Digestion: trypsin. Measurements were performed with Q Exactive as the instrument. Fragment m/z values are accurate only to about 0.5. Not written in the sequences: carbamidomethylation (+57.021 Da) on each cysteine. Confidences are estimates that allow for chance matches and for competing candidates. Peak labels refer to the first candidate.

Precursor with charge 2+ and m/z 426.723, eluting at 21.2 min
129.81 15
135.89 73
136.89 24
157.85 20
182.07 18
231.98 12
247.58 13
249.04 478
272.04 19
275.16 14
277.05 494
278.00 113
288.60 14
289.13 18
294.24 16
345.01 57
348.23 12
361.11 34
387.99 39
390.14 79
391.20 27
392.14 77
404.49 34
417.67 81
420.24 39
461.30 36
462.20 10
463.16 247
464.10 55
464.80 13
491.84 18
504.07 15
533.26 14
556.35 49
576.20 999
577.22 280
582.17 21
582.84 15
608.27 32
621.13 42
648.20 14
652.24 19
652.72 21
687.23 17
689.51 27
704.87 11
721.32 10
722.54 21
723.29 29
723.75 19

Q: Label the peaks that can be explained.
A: 392.14 = y3 +CGR; 463.16 = y4 +A; 576.20 = y5 +I; 277.05 = b2 +YL; 390.14 = b3 +I; 461.30 = b4 +A; 621.13 = b5 +C; 249.04 = a2; 417.67 = parent-H2O(2+); 391.20 = b3+i; 462.20 = b4+i; 464.10 = y4+i; 577.22 = y5+i

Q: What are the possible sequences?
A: YLIACGR
Confidence: 0.98

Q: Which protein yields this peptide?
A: Galectin (A0AAU7BBE0), residues 30 to 36.

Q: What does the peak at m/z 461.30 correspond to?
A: Peak at m/z 461.30, assigned b4: the first 4 residues (YLIA), charge 1+.

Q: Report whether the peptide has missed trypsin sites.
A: None.